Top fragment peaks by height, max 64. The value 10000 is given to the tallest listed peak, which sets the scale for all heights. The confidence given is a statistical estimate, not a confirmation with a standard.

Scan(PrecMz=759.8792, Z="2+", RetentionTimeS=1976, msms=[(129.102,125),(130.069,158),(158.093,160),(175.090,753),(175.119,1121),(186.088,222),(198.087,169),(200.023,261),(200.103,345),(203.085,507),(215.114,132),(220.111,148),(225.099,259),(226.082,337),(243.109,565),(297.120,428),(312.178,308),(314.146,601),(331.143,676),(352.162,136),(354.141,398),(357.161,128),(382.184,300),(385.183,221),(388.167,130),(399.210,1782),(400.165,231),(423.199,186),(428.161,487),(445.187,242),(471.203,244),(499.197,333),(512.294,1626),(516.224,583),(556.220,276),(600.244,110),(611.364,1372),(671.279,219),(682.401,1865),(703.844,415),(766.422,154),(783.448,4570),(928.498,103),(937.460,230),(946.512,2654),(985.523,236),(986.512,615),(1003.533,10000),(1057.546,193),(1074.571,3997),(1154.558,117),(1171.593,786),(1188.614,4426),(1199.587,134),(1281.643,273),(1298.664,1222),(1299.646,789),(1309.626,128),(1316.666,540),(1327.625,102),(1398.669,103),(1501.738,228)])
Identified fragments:
m/z 1003.53: y(9)
m/z 783.45: y(7)
m/z 1188.61: y(11)
m/z 1074.57: y(10)
m/z 946.51: y(8)
m/z 682.40: y(6)
m/z 399.21: y(3)
m/z 512.29: y(4)
m/z 611.36: y(5)
m/z 1298.66: y(12)-H2O
m/z 175.12: y(1)
m/z 1299.65: y(12)-NH3
m/z 1171.59: y(11)-NH3
m/z 175.09: a(2)
m/z 331.14: b(3)
m/z 986.51: y(9)-NH3
m/z 314.15: internal AQN
m/z 516.22: b(5)
m/z 243.11: internal QN
m/z 1316.67: y(12)
m/z 203.09: b(2)
m/z 428.16: b(4)-NH3
m/z 200.10: internal AQ
m/z 499.20: b(5)-NH3
m/z 312.18: y(2)
m/z 382.18: y(3)-NH3
m/z 556.22: b(6)-NH3
m/z 225.10: internal SH
m/z 445.19: b(4)
m/z 985.52: y(9)-H2O
m/z 186.09: internal NA
m/z 385.18: internal AQNA
m/z 1057.55: y(10)-NH3
m/z 158.09: y(1)-NH3
m/z 766.42: y(7)-NH3
m/z 215.11: internal QN-CO
m/z 928.50: y(8)-H2O
Best candidate: MAQNAGYTAVISHR
Estimated confidence: 0.99
Elemental formula: C64H103N21O20S; Mass error: +1.9 ppm; Bonds covered: 12 of 13; Measured neutral mass: 1517.744 Da

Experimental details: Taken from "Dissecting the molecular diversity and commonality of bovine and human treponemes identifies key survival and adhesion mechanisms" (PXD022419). The sample: organism: Treponema phagedenis; material: cell pellet. The protease here was trypsin. The mass spectrometer used for acquisition was Q Exactive.